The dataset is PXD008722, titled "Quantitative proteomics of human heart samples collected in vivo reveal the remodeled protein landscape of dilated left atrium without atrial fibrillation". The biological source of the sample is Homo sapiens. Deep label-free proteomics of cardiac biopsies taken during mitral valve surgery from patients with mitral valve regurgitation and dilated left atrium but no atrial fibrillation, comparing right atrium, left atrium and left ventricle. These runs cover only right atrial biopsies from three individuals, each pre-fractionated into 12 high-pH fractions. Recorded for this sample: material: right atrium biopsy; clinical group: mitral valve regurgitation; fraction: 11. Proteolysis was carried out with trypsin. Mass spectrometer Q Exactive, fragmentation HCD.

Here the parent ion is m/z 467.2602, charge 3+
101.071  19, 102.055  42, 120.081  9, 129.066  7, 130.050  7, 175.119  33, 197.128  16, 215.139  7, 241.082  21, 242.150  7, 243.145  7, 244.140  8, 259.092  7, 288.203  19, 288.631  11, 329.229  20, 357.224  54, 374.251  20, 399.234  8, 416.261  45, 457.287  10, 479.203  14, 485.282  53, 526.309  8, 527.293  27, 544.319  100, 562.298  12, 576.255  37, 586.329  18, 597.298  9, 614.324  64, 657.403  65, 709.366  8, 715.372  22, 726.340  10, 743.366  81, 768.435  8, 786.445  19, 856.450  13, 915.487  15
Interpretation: RSIQEELQQLR
Assignment confidence: 0.99
Theoretical neutral mass: 1398.7579 Da | Bonds covered: 9 of 10 | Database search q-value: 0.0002
Fragment assignments: 175.12 [y1], 288.20 [y2], 416.26 [y3], 544.32 [y4], 657.40 [y5], 786.45 [y6], 915.49 [y7], 244.14 [b2], 357.22 [b3], 485.28 [b4], 243.15 [b4²⁺], 614.32 [b5], 743.37 [b6], 856.45 [b7], 399.23 [y3-NH3], 526.31 [y4-H2O], 527.29 [y4-NH3], 768.44 [y6-H2O], 597.30 [b5-NH3], 726.34 [b6-NH3], 329.23 [a3], 457.29 [a4], 586.33 [a5], 715.37 [a6], 241.08 [internal-EE-H2O], 242.15 [internal-IQ], 259.09 [internal-EE], 101.07 [imm. Q], 102.06 [imm. E]